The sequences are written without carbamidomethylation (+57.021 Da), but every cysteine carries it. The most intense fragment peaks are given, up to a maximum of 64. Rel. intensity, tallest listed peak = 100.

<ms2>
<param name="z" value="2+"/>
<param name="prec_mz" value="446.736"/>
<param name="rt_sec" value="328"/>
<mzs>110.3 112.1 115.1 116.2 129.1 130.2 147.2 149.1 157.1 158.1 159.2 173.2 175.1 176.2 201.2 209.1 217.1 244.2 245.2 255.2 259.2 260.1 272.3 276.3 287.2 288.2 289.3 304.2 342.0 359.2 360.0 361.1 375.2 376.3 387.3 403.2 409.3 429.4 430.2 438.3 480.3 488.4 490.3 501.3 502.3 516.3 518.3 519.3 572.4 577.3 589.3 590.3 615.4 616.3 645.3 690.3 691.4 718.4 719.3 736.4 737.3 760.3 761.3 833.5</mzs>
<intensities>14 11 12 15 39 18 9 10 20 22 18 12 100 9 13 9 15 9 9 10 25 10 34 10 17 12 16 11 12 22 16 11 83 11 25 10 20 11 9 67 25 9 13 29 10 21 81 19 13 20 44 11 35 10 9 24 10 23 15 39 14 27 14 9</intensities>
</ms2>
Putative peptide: RFVDAER [confident]
Modified residues: none
Chemical formula: C38H61N13O12
Theoretical neutral mass: 891.4563 Da
Cleavages seen: 5 of 6
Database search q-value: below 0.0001
Protein's organism: Escherichia coli
Measured neutral mass: 891.457 Da
Residues the ladder does not order: A5-E6
Peak identities:
175.1	y1
375.2	y3
518.3	b4
589.3	y5
736.4	y6
129.1	a1
501.3	b4-NH3
718.4	b6
158.1	y1-NH3
157.1	y1-H2O
519.3	b4 iso1
287.2	b2-NH3
737.3	y6 iso1
490.3	y4
304.2	y2 or b2
590.3	y5 iso1
376.3	y3 iso1
403.2	b3
502.3	b4-NH3 iso1

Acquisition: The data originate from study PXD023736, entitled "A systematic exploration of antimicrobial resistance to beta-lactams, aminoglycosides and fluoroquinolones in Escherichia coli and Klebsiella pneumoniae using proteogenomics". Origin (species): Escherichia coli. Overnight Mueller-Hinton II broth cultures pelleted; lysis in deoxycholate buffer with heat and sonication, reduction, alkylation, acetone precipitation, trypsin digestion; nano-LC C18 90-min gradient, Orbitrap Fusion Lumos DDA, HCD with ion trap MS/MS. Protease for the digest: trypsin. How were the spectra acquired? On Orbitrap Fusion Lumos, using HCD. Fragments were measured at unit resolution, so match them within 0.5 m/z.